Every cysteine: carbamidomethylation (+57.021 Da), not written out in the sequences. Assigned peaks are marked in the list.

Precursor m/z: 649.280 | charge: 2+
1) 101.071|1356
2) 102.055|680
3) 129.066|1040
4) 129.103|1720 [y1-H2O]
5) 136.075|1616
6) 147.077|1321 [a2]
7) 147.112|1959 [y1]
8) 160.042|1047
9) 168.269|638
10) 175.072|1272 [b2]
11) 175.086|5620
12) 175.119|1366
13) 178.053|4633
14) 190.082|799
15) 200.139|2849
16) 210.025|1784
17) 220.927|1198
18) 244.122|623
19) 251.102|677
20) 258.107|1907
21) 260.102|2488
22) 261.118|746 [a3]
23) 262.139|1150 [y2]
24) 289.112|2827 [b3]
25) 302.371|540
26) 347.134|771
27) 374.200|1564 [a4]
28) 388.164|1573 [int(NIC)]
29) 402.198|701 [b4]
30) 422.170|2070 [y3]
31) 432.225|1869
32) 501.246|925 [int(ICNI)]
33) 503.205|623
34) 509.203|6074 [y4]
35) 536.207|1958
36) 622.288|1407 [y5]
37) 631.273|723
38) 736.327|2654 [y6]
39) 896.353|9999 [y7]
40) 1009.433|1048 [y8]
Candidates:
  SSNICNISCDK: very high, 99%
Theoretical neutral mass: 1296.5438 Da; Bond coverage: 9 of 10; Protein: Alpha-lactalbumin (LALBA, P00711); Protein positions: 88-98

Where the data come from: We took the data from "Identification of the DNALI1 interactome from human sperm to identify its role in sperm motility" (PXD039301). The specimen is from Homo sapiens. Sample details: material: sperm; treatment: anti-DNALI1 immunoprecipitation; extract: immunoprecipitate, in-gel digest. Enzyme: trypsin. Instrument | Orbitrap Fusion. The software merged each recognised isotope cluster into one peak at charge 1.